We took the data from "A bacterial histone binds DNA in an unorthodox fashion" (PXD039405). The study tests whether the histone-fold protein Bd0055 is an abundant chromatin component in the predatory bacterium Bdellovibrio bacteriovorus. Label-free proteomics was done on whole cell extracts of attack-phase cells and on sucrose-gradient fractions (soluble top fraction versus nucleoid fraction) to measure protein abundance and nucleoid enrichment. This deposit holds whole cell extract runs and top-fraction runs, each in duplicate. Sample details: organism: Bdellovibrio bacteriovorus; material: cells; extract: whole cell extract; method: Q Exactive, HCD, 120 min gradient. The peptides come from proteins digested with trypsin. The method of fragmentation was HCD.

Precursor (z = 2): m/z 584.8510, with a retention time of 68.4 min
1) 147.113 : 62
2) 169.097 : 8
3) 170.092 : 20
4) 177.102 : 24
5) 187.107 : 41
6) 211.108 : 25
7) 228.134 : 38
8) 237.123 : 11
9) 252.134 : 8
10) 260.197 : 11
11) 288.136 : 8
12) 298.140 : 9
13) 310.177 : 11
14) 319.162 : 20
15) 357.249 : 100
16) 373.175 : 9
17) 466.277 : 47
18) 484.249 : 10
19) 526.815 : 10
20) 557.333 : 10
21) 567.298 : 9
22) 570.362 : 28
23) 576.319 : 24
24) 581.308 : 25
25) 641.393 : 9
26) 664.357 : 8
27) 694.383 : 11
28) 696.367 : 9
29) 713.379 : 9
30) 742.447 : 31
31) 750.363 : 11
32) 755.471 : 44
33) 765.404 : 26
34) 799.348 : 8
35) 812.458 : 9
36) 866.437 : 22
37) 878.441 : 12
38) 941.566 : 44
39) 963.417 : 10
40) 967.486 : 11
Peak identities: {"y(1) +K": 147.113, "y(2) +L": 260.197, "y(3) +P": 357.249, "y(7)": 755.471, "y(8) +K(cm)": 941.566, "b(2) +VQ": 228.134, "b(6)": 713.379, "b(7) +V": 812.458, "b(2)-NH3": 211.108}
Likeliest peptide: VQK(cm)GELVPLK 75%
Measured neutral mass: 1167.687 Da